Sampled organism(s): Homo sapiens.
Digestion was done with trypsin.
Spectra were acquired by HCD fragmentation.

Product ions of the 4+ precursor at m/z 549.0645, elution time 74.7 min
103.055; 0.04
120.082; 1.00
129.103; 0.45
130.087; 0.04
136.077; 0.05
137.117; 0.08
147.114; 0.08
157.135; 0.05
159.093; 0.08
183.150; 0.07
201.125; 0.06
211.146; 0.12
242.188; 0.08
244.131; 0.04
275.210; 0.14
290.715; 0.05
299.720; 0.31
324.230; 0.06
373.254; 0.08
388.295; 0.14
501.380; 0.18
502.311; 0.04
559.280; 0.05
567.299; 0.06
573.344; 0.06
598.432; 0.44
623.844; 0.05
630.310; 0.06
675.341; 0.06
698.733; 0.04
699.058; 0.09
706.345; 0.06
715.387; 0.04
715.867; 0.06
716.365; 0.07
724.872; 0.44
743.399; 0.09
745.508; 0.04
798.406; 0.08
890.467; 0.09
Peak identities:
y1 +K: 147.114
y2 +K: 275.210
y3 +I: 388.295
y4 +L: 501.380
y5 +P: 598.432
y5^2: 299.720
y6 +F: 745.508
y6^2: 373.254
b6: 630.310
b7 +L: 743.399
b8 +F: 890.467
b10^2 +KD: 567.299
b11^2 +L: 623.844
b13^2 +SD: 724.872
b14^2 +F: 798.406
y1-17: 130.087
b13-18^2: 715.867
b13-17^2: 716.365
a2: 129.103
a3: 244.131
int(PL-28): 183.150
int(LS): 201.125
int(PL): 211.146
int(IK): 242.188
int(PLI): 324.230
immonium F: 120.082
Interpretation: VGDKTELFKDLSDFPLIKK
Confidence in the match: very high
Alternatives: -
Elemental formula: C102H165N23O30
Theoretical neutral mass: 2192.2093 Da
Explained intensity: 84%
Backbone bonds with an ion: 11 of 18
From protein: DNA mismatch repair protein Msh3 (MSH3, P20585)
Order taken from the database: V1-E6, K9-D10, S12-D13